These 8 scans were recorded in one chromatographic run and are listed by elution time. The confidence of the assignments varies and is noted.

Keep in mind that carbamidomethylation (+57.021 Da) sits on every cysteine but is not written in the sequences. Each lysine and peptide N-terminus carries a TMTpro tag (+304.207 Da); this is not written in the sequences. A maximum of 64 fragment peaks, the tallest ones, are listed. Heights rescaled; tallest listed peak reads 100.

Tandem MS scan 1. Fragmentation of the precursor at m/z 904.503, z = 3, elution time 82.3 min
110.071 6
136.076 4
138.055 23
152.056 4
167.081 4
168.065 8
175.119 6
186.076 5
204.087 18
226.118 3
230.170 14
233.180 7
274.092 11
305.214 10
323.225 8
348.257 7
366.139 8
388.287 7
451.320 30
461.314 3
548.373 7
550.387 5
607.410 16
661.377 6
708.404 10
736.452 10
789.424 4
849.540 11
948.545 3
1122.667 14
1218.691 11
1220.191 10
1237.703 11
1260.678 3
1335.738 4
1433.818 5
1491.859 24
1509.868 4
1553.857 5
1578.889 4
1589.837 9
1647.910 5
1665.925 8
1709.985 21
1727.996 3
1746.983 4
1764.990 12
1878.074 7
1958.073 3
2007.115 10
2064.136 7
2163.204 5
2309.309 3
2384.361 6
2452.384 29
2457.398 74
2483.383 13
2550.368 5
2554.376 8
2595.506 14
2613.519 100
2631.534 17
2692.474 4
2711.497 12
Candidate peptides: {"RMS[Phospho]KSPVDSSVLEGVK": "50%", "RMSKS[Phospho]PVDSSVLEGVK": "50%"}
The fragments leave the site open.
Identified fragments for the leading candidate:
110.071 6 none
136.076 4 none
138.055 23 none
152.056 4 none
167.081 4 none
168.065 8 none
175.119 6 none
186.076 5 none
204.087 18 none
226.118 3 none
230.170 14 none
233.180 7 none
274.092 11 none
305.214 10 intact tag
323.225 8 none
348.257 7 none
366.139 8 none
388.287 7 none
451.320 30 y1
461.314 3 b1
548.373 7 none
550.387 5 y2
607.410 16 y3
661.377 6 b3-H3PO4
708.404 10 y11-H2O++
736.452 10 y4
789.424 4 none
849.540 11 y5
948.545 3 none
1122.667 14 y8
1218.691 11 none
1220.191 10 none
1237.703 11 y9
1260.678 3 b5-H2O
1335.738 4 none
1433.818 5 y11
1491.859 24 b8-H3PO4
1509.868 4 none
1553.857 5 none
1578.889 4 b9-H3PO4
1589.837 9 b8
1647.910 5 none
1665.925 8 b10-H3PO4
1709.985 21 none
1727.996 3 none
1746.983 4 none
1764.990 12 b11-H3PO4
1878.074 7 b12-H3PO4
1958.073 3 none
2007.115 10 b13-H3PO4
2064.136 7 b14-H3PO4
2163.204 5 b15-H3PO4
2309.309 3 none
2384.361 6 none
2452.384 29 none
2457.398 74 none
2483.383 13 none
2550.368 5 none
2554.376 8 none
2595.506 14 none
2613.519 100 none
2631.534 17 none
2692.474 4 none
2711.497 12 precursor

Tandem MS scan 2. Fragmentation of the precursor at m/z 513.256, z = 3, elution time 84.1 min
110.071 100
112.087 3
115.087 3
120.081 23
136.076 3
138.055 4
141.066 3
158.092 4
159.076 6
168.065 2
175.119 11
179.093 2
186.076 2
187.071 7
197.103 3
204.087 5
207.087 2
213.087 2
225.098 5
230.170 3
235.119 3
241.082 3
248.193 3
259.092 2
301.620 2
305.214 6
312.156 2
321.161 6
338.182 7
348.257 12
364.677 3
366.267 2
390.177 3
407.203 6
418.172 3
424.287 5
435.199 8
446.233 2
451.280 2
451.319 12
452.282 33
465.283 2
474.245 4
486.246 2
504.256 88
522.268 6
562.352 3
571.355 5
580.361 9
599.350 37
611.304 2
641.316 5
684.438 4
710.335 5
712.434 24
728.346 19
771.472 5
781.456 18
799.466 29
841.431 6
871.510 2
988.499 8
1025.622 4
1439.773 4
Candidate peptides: {"FFLSHPS[Phospho]YR": "99%"}
Identified fragments:
110.071 100 immonium H
112.087 3 immonium R-NH3
115.087 3 none
120.081 23 immonium F
136.076 3 immonium Y
138.055 4 none
141.066 3 none
158.092 4 y1-NH3
159.076 6 none
168.065 2 none
175.119 11 y1
179.093 2 none
186.076 2 none
187.071 7 none
197.103 3 internal SH-CO
204.087 5 none
207.087 2 internal SH-H2O
213.087 2 none
225.098 5 internal SH
230.170 3 none
235.119 3 internal HP
241.082 3 none
248.193 3 none
259.092 2 none
301.620 2 y4++
305.214 6 intact tag
312.156 2 none
321.161 6 none
338.182 7 y2
348.257 12 none
364.677 3 y6-H3PO4++
366.267 2 none
390.177 3 none
407.203 6 y3-H3PO4
418.172 3 none
424.287 5 a1
435.199 8 none
446.233 2 none
451.280 2 none
451.319 12 none
452.282 33 b1
465.283 2 none
474.245 4 none
486.246 2 none
504.256 88 y4-H3PO4
522.268 6 none
562.352 3 none
571.355 5 a2
580.361 9 none
599.350 37 b2
611.304 2 none
641.316 5 y5-H3PO4
684.438 4 a3
710.335 5 none
712.434 24 b3
728.346 19 y6-H3PO4
771.472 5 a4
781.456 18 b4-H2O
799.466 29 b4
841.431 6 y7-H3PO4
871.510 2 none
988.499 8 y8-H3PO4
1025.622 4 none
1439.773 4 none

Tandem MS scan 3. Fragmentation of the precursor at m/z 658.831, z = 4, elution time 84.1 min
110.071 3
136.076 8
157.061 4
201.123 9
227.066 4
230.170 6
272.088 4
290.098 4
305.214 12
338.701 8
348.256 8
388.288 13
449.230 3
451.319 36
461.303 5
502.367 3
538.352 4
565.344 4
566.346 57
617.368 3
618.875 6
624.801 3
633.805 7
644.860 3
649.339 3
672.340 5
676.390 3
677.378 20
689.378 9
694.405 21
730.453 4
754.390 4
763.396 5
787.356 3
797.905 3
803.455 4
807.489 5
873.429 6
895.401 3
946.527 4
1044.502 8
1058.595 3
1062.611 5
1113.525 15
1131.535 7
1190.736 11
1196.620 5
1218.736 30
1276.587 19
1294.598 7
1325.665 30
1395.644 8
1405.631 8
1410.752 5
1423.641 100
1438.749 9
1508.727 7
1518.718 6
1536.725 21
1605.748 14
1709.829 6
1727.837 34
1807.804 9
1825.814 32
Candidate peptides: {"SRSLS[Phospho]ESYELSSDLQDK": "50%", "SRS[Phospho]LSESYELSSDLQDK": "45%"}
The fragments leave the site open.
Identified fragments for the leading candidate:
110.071 3 none
136.076 8 immonium Y
157.061 4 none
201.123 9 internal SL
227.066 4 none
230.170 6 none
272.088 4 internal SSD-H2O
290.098 4 internal SSD
305.214 12 intact tag
338.701 8 y3-H2O++
348.256 8 none
388.288 13 none
449.230 3 b5-H2O++
451.319 36 y1
461.303 5 none
502.367 3 none
538.352 4 none
565.344 4 none
566.346 57 y2
617.368 3 b3-H2O
618.875 6 none
624.801 3 none
633.805 7 none
644.860 3 none
649.339 3 none
672.340 5 none
676.390 3 y3-H2O
677.378 20 y3-NH3
689.378 9 none
694.405 21 y3
730.453 4 b4-H2O
754.390 4 none
763.396 5 b11-H3PO4++
787.356 3 none
797.905 3 none
803.455 4 none
807.489 5 y4
873.429 6 none
895.401 3 none
946.527 4 b6-H3PO4
1044.502 8 b6
1058.595 3 none
1062.611 5 none
1113.525 15 b7-H2O
1131.535 7 b7
1190.736 11 none
1196.620 5 b8-H3PO4
1218.736 30 none
1276.587 19 b8-H2O
1294.598 7 b8
1325.665 30 b9-H3PO4
1395.644 8 a9
1405.631 8 b9-H2O
1410.752 5 none
1423.641 100 b9
1438.749 9 b10-H3PO4
1508.727 7 a10
1518.718 6 b10-H2O
1536.725 21 b10
1605.748 14 b11-H2O
1709.829 6 none
1727.837 34 b13-H3PO4
1807.804 9 b13-H2O
1825.814 32 b13

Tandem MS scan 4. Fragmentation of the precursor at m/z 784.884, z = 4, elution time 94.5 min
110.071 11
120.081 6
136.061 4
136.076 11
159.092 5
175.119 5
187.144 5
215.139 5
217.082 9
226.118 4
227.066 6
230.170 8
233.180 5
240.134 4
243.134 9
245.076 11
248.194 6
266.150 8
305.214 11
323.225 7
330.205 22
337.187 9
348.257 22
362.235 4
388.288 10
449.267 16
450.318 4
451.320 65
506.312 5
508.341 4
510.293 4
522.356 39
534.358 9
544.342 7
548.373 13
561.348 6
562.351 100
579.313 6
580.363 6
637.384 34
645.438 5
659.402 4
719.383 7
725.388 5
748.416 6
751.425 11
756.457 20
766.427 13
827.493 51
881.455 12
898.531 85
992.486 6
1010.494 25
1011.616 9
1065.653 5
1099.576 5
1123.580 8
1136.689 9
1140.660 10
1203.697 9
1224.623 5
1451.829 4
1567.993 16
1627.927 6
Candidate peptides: {"GSLPPAALES[Phospho]SDSTNTTIEDEDAK": "30%", "GSLPPAALESS[Phospho]DSTNTTIEDEDAK": "25%", "GSLPPAALESSDS[Phospho]TNTTIEDEDAK": "25%", "GSLPPAALESSDST[Phospho]NTTIEDEDAK": "10%"}
The fragments leave the site open.
Identified fragments for the leading candidate:
110.071 11 none
120.081 6 none
136.061 4 none
136.076 11 none
159.092 5 none
175.119 5 none
187.144 5 internal TI-CO
215.139 5 internal TI
217.082 9 internal ED-CO
226.118 4 none
227.066 6 internal ED-H2O
230.170 8 none
233.180 5 none
240.134 4 internal PAA
243.134 9 internal LE
245.076 11 internal ED
248.194 6 none
266.150 8 internal PPA
305.214 11 intact tag
323.225 7 none
330.205 22 none
337.187 9 internal PPAA
348.257 22 none
362.235 4 b1
388.288 10 none
449.267 16 b2
450.318 4 none
451.320 65 y1
506.312 5 none
508.341 4 none
510.293 4 none
522.356 39 y2
534.358 9 a3
544.342 7 b3-H2O
548.373 13 none
561.348 6 none
562.351 100 b3
579.313 6 internal PPAALE
580.363 6 none
637.384 34 y3
645.438 5 none
659.402 4 b4
719.383 7 none
725.388 5 none
748.416 6 y4-H2O
751.425 11 none
756.457 20 b5
766.427 13 y4
827.493 51 b6
881.455 12 y5
898.531 85 b7
992.486 6 y6-H2O
1010.494 25 y6
1011.616 9 b8
1065.653 5 none
1099.576 5 none
1123.580 8 y7
1136.689 9 none
1140.660 10 b9
1203.697 9 none
1224.623 5 y8
1451.829 4 none
1567.993 16 none
1627.927 6 none

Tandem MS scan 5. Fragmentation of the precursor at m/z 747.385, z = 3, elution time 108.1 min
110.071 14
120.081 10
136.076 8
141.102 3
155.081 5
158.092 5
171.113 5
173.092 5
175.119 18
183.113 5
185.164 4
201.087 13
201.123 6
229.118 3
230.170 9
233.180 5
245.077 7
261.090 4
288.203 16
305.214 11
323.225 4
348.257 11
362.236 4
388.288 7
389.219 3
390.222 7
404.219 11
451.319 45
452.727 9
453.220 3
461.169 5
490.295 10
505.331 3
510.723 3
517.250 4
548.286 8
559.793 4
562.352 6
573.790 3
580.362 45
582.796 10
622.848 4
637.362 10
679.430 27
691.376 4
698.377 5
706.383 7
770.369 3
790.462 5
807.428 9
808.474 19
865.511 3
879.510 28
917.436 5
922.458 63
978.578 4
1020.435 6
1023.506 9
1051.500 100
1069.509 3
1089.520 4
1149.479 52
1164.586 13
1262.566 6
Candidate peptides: {"GQFS[Phospho]TDELVAEVEK": "85%", "GQFST[Phospho]DELVAEVEK": "10%"}
The fragments leave the site open.
Identified fragments for the leading candidate:
110.071 14 none
120.081 10 immonium F
136.076 8 none
141.102 3 none
155.081 5 none
158.092 5 none
171.113 5 internal VA
173.092 5 internal AE-CO
175.119 18 none
183.113 5 none
185.164 4 none
201.087 13 internal AE
201.123 6 internal EV-CO
229.118 3 internal EV
230.170 9 none
233.180 5 none
245.077 7 internal DE
261.090 4 none
288.203 16 none
305.214 11 intact tag
323.225 4 none
348.257 11 none
362.236 4 b1
388.288 7 none
389.219 3 none
390.222 7 none
404.219 11 none
451.319 45 y1
452.727 9 none
453.220 3 none
461.169 5 none
490.295 10 b2
505.331 3 none
510.723 3 none
517.250 4 none
548.286 8 none
559.793 4 none
562.352 6 y2-H2O
573.790 3 none
580.362 45 y2
582.796 10 none
622.848 4 none
637.362 10 b3
679.430 27 y3
691.376 4 none
698.377 5 none
706.383 7 b4-H3PO4
770.369 3 none
790.462 5 y4-H2O
807.428 9 b5-H3PO4
808.474 19 y4
865.511 3 none
879.510 28 y5
917.436 5 none
922.458 63 b6-H3PO4
978.578 4 y6
1020.435 6 b6
1023.506 9 none
1051.500 100 b7-H3PO4
1069.509 3 none
1089.520 4 none
1149.479 52 b7
1164.586 13 b8-H3PO4
1262.566 6 b8

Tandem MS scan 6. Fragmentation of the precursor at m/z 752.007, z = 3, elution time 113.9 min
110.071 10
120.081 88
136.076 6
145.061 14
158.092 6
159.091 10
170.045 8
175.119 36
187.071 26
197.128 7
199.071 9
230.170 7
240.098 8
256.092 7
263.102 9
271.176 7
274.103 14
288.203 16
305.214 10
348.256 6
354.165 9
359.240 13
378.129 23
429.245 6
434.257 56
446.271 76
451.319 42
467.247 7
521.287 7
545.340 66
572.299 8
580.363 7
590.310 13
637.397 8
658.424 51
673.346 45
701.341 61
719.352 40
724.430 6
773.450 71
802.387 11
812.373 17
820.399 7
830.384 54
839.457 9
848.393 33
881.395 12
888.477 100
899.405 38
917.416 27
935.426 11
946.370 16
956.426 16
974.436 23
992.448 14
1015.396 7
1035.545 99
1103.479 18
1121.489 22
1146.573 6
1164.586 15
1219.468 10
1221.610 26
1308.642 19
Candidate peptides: {"ESS[Phospho]EESGEFDDLVSALR": "95%", "ES[Phospho]SEESGEFDDLVSALR": "5%"}
The fragments leave the site open.
Identified fragments for the leading candidate:
110.071 10 none
120.081 88 immonium F
136.076 6 none
145.061 14 internal SG
158.092 6 y1-NH3
159.091 10 none
170.045 8 none
175.119 36 y1
187.071 26 internal GE
197.128 7 none
199.071 9 none
230.170 7 none
240.098 8 none
256.092 7 internal ESG-H2O
263.102 9 internal FD
271.176 7 y2-NH3
274.103 14 internal ESG
288.203 16 y2
305.214 10 intact tag
348.256 6 none
354.165 9 none
359.240 13 y3
378.129 23 internal FDD
429.245 6 y4-NH3
434.257 56 b1
446.271 76 y4
451.319 42 none
467.247 7 none
521.287 7 b2
545.340 66 y5
572.299 8 none
580.363 7 none
590.310 13 b3-H3PO4
637.397 8 none
658.424 51 y6
673.346 45 none
701.341 61 none
719.352 40 y13++
724.430 6 none
773.450 71 y7
802.387 11 none
812.373 17 none
820.399 7 none
830.384 54 none
839.457 9 none
848.393 33 b5-H3PO4
881.395 12 none
888.477 100 y8
899.405 38 none
917.416 27 none
935.426 11 b6-H3PO4
946.370 16 b5
956.426 16 none
974.436 23 none
992.448 14 b7-H3PO4
1015.396 7 b6-H2O
1035.545 99 y9
1103.479 18 none
1121.489 22 b8-H3PO4
1146.573 6 y10-H2O
1164.586 15 y10
1219.468 10 b8
1221.610 26 y11
1308.642 19 y12

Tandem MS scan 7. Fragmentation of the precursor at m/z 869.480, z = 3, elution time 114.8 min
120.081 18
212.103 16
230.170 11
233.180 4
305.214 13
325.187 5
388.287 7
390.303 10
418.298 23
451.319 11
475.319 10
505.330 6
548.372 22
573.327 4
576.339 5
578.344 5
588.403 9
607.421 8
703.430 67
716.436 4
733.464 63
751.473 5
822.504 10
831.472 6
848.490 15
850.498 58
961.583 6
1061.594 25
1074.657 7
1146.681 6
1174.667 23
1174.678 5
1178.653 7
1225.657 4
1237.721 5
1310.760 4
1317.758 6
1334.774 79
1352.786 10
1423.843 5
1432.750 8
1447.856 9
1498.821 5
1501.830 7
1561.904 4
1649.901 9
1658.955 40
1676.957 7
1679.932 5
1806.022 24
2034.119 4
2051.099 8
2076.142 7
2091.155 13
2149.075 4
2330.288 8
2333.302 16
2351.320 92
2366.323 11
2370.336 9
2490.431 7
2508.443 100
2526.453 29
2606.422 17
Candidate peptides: {"LGLDFPNLPYLIDGS[Phospho]RK": "99%"}
Identified fragments:
120.081 18 immonium F
212.103 16 internal PN
230.170 11 none
233.180 4 none
305.214 13 intact tag
325.187 5 internal PNL
388.287 7 none
390.303 10 a1
418.298 23 b1
451.319 11 y1
475.319 10 b2
505.330 6 none
548.372 22 none
573.327 4 none
576.339 5 none
578.344 5 none
588.403 9 b3
607.421 8 y2
703.430 67 b4
716.436 4 none
733.464 63 y4-H3PO4
751.473 5 none
822.504 10 a5
831.472 6 none
848.490 15 y5-H3PO4
850.498 58 b5
961.583 6 y6-H3PO4
1061.594 25 b7
1074.657 7 y7-H3PO4
1146.681 6 a8
1174.667 23 none
1174.678 5 b8
1178.653 7 none
1225.657 4 none
1237.721 5 y8-H3PO4
1310.760 4 none
1317.758 6 none
1334.774 79 y9-H3PO4
1352.786 10 none
1423.843 5 none
1432.750 8 y9
1447.856 9 y10-H3PO4
1498.821 5 none
1501.830 7 none
1561.904 4 y11-H3PO4
1649.901 9 none
1658.955 40 y12-H3PO4
1676.957 7 none
1679.932 5 none
1806.022 24 y13-H3PO4
2034.119 4 y15-H3PO4
2051.099 8 none
2076.142 7 none
2091.155 13 y16-H3PO4
2149.075 4 none
2330.288 8 none
2333.302 16 none
2351.320 92 none
2366.323 11 none
2370.336 9 none
2490.431 7 none
2508.443 100 none
2526.453 29 none
2606.422 17 precursor

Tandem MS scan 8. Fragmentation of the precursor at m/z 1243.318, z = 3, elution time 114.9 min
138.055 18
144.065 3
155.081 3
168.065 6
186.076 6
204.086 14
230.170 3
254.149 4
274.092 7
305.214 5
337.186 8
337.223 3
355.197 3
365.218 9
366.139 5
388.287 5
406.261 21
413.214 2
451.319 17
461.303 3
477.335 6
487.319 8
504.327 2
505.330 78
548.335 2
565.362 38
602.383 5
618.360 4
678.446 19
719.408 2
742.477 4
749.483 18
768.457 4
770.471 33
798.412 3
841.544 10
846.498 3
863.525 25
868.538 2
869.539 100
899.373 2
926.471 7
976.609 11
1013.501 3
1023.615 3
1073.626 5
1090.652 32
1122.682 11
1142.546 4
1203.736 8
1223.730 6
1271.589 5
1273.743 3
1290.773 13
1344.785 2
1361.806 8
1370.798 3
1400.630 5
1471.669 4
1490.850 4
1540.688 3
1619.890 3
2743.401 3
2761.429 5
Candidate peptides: {"TVPPAVPGVTFLS[Phospho]GGQSEEEASINLNAINK": "50%", "TVPPAVPGVTFLSGGQS[Phospho]EEEASINLNAINK": "45%"}
The fragments leave the site open.
Identified fragments for the leading candidate:
138.055 18 none
144.065 3 none
155.081 3 internal PG
168.065 6 none
186.076 6 none
204.086 14 none
230.170 3 none
254.149 4 internal VPG
274.092 7 none
305.214 5 intact tag
337.186 8 none
337.223 3 none
355.197 3 internal PGVT
365.218 9 internal VPPA
366.139 5 none
388.287 5 none
406.261 21 b1
413.214 2 internal NLNA
451.319 17 y1
461.303 3 none
477.335 6 a2
487.319 8 b2-H2O
504.327 2 none
505.330 78 b2
548.335 2 y2-NH3
565.362 38 y2
602.383 5 b3
618.360 4 none
678.446 19 y3
719.408 2 none
742.477 4 a5
749.483 18 y4
768.457 4 none
770.471 33 b5
798.412 3 none
841.544 10 a6
846.498 3 y5-NH3
863.525 25 y5
868.538 2 none
869.539 100 b6
899.373 2 none
926.471 7 none
976.609 11 y6
1013.501 3 none
1023.615 3 b8
1073.626 5 y7-NH3
1090.652 32 y7
1122.682 11 b9
1142.546 4 none
1203.736 8 y8
1223.730 6 b10
1271.589 5 none
1273.743 3 y9-NH3
1290.773 13 y9
1344.785 2 y10-NH3
1361.806 8 y10
1370.798 3 b11
1400.630 5 none
1471.669 4 none
1490.850 4 y11
1540.688 3 none
1619.890 3 y12
2743.401 3 none
2761.429 5 y24-H3PO4

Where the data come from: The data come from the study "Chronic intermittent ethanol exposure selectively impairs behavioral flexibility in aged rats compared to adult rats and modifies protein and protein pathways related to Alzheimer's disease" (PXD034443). Material from Rattus norvegicus was analysed. The sample: material: hippocampus; time: aged (70 weeks old at start); extract: phosphopeptide enrichment; tmt mix: ethanol gavage and water gavage rats; fraction: 5. The sample was digested using trypsin. Which instrument? Q Exactive HF.